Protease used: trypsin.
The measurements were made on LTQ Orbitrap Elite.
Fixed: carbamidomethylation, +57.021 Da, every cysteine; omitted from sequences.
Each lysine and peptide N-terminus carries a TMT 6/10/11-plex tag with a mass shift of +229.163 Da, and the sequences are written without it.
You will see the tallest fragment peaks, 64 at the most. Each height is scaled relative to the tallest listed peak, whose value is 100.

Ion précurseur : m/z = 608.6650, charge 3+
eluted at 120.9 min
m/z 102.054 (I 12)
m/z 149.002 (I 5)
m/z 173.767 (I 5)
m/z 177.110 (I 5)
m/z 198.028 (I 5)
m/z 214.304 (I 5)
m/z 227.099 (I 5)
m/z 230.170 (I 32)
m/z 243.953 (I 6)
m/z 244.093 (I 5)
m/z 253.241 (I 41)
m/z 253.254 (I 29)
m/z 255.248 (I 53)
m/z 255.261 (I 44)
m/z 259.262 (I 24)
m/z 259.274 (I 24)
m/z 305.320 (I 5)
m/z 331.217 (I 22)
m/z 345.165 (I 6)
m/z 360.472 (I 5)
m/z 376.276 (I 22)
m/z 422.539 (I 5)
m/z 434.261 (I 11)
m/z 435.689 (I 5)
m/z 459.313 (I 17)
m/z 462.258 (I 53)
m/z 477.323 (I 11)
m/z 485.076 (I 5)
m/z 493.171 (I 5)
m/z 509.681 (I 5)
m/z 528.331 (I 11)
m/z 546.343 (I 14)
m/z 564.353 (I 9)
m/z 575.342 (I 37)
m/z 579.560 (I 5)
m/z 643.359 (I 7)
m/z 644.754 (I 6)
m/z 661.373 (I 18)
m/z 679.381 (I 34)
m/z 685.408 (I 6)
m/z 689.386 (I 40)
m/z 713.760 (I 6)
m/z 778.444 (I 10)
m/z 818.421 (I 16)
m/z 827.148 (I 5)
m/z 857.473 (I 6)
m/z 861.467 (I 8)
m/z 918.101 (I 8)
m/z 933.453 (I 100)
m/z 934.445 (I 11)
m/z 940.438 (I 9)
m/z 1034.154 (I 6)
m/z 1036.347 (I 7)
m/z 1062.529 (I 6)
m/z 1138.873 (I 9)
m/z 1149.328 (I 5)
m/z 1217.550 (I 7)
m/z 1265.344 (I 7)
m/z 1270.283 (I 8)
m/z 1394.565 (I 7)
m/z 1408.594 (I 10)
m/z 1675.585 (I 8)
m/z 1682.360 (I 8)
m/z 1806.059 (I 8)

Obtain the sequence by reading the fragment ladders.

The precursor m/z of 608.6650 at charge 3+ translates to a neutral mass of 1822.973 Da.

The y-ion series, read from the C-terminus, with a start of 19.018 (water plus a proton):
y1 376.276: +357.258 = K(+229.16)
y2 477.323: +101.047 = T
y3 564.353: +87.030 = S
y4 679.381: +115.028 = D
y5 778.444: +99.063 = V
Interval from the last y ion to the full peptide (MH+): 1045.54 = an unresolved gap

Beginning at a proton (1.007), read the b ions from the N-terminus:
b1 331.217: +330.210 = T with the terminal +229.16
b2 462.258: +131.041 = M
b3 575.342: +113.084 = L/I
b4 689.386: +114.044 = N
b5 818.421: +129.035 = E
b6 933.453: +115.032 = D

From b 933.453, y 778.444 and the neutral mass: 113.09 = L/I

The peptide TMLNEDLVDSTK is the match, with a theoretical mass of 1822.975 Da. The masses do not tell L from I, so that choice is not read from the ladders.

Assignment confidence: 99%
Marked peaks: [(102.054, "immonium E"), (230.170, "intact tag"), (244.093, "int NE"), (331.217, "b1"), (376.276, "y1"), (434.261, "a2"), (459.313, "y2-H2O"), (462.258, "b2"), (477.323, "y2"), (546.343, "y3-H2O"), (564.353, "y3"), (575.342, "b3"), (661.373, "y4-H2O"), (679.381, "y4"), (689.386, "b4"), (778.444, "y5"), (818.421, "b5"), (933.453, "b6")]